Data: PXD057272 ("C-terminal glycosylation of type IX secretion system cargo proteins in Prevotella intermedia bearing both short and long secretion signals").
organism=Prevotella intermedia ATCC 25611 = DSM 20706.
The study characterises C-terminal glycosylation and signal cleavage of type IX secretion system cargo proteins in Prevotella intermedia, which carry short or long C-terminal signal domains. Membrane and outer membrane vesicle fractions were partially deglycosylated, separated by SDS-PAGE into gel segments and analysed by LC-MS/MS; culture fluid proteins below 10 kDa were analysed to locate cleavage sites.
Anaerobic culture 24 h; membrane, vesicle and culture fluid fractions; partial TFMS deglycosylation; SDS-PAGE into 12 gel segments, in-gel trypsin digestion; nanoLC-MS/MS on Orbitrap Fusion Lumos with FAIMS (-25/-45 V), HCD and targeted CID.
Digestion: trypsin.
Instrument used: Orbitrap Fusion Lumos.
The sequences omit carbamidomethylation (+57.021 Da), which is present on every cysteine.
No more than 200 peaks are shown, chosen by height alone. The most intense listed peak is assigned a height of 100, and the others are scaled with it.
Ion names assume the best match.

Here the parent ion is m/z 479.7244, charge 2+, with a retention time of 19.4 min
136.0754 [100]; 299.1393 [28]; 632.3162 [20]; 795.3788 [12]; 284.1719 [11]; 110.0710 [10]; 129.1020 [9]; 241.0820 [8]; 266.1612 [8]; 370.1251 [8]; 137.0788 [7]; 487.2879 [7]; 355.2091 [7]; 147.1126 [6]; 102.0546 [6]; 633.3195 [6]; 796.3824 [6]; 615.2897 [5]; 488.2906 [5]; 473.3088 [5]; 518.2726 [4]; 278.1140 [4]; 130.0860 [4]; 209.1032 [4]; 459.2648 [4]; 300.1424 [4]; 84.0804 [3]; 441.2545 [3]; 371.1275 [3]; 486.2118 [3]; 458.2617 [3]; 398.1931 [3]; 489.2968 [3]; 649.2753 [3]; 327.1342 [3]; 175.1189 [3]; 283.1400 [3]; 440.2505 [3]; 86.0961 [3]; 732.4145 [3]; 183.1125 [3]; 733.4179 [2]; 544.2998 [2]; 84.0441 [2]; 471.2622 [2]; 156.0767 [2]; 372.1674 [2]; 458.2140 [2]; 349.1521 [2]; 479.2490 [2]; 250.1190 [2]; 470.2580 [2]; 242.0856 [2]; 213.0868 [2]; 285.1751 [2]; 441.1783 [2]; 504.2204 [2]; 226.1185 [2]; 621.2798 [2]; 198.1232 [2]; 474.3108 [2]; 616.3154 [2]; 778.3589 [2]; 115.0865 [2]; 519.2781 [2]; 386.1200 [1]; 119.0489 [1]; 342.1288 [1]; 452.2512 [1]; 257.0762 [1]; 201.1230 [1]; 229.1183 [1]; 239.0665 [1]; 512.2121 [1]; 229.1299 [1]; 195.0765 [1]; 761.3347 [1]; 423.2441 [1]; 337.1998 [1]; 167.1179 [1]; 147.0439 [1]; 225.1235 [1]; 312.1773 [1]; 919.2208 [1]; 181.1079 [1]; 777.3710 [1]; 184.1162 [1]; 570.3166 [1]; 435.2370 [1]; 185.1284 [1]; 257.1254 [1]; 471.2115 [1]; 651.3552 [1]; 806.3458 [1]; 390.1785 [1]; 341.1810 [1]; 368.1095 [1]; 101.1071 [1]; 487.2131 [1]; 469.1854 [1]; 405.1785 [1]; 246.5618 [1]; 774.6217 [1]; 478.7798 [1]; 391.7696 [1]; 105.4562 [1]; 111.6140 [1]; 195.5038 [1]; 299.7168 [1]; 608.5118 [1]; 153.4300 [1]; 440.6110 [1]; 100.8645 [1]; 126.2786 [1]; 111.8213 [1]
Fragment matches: 84.0804 = K-17 immonium, 101.1071 = K immonium, 110.0710 = H immonium, 129.1020 = y1-18, 130.0860 = y1-17, 136.0754 = Y immonium, 137.0788 = Y immonium 13C, 147.1126 = y1, 181.1079 = int AH-28, 209.1032 = int AH, 250.1190 = int YN-28, 266.1612 = y2-18, 278.1140 = int YN, 284.1719 = y2, 285.1751 = y2 13C, 299.1393 = a2, 300.1424 = a2 13C, 327.1342 = b2, 337.1998 = y3-18, 349.1521 = int NYA, 355.2091 = y3, 372.1674 = int YAH, 398.1931 = y6^2, 441.1783 = b3, 471.2115 = parent-17^2, 486.2118 = int NYAH, 487.2131 = int NYAH 13C, 512.2121 = int YNYA, 518.2726 = y4, 519.2781 = y4 13C, 615.2897 = y5-17, 632.3162 = y5, 633.3195 = y5 13C, 778.3589 = y6-17, 795.3788 = y6, 796.3824 = y6 13C
What it could be:
* YYNYAHK (confidence 99%)
Intensity explained: 65%
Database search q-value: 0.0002
Observed mass: 957.434 Da
Stretches of unproven order: none